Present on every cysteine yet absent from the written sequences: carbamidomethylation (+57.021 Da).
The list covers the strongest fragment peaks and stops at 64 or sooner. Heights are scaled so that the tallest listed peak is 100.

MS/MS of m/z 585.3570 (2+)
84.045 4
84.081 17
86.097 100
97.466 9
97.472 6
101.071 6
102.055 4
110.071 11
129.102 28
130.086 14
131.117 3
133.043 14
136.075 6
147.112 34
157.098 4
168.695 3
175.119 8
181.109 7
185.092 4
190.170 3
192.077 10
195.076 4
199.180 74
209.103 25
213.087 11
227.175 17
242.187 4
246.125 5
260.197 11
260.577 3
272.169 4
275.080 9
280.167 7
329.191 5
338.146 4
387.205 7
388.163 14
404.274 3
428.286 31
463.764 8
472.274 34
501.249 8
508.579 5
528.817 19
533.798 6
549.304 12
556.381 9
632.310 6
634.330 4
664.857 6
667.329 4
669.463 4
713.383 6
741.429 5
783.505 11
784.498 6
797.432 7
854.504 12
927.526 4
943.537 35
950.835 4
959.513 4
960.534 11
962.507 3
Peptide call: IICNLKPALK (confidence 99%)
Mods: only the fixed ones
Elemental formula: C53H96N14O13S
Theoretical neutral mass: 1168.7002 Da
Matched intensity: 66%
Protein match: Mediator of RNA polymerase II transcription subunit 23 (MED23, Q9ULK4)
Position in protein: 1317-1326
Organism: Homo sapiens
Precursor neutral mass: 1168.699 Da
Assignments: 84.08 = imm. K-NH3; 86.10 = imm. L/I; 129.10 = y1-H2O; 130.09 = y1-NH3; 133.04 = imm. C(cam); 147.11 = y1; 199.18 = a2; 227.18 = b2; 242.19 = y2-H2O; 260.20 = y2; 275.08 = internal-CN; 387.21 = b3; 388.16 = internal-ICN; 428.29 = y4; 463.76 = y8-NH3²⁺; 472.27 = y8²⁺; 501.25 = b4; 528.82 = y9²⁺; 556.38 = y5; 669.46 = y6; 783.51 = y7; 784.50 = y7+i; 943.54 = y8

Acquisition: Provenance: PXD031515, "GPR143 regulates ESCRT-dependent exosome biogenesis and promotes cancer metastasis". Organism(s): Homo sapiens. The mass spectrometer was Q Exactive.